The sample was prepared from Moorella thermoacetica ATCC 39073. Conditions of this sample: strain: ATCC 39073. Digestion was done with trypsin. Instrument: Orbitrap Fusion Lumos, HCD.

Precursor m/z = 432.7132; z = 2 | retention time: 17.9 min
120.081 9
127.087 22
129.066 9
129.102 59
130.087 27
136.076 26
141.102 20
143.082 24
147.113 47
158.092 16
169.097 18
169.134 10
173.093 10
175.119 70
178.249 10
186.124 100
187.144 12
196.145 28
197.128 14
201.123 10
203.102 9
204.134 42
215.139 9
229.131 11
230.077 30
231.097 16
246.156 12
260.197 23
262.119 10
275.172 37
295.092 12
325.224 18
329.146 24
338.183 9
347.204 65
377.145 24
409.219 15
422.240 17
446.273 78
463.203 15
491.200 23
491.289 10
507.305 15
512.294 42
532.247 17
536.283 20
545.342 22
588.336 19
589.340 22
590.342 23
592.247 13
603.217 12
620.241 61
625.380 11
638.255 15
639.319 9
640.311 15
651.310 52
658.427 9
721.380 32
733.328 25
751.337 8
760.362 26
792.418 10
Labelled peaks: 120.081 -> imm(F); 129.102 -> y_1-H2O; 130.087 -> y_1-NH3; 147.113 -> y_1; 186.124 -> a_2; 204.134 -> y_2; 275.172 -> y_3; 329.146 -> b_3; 377.145 -> int DNF; 422.240 -> y_4; 536.283 -> y_5; 651.310 -> y_6
Assignment: NVDNFAGK (confidence 99%)
Formula: C37H57N11O13; Calculated mass: 863.4137 Da; Intensity explained: 30%; Cleavages seen: 6 of 7; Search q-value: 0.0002; Measured neutral mass: 863.412 Da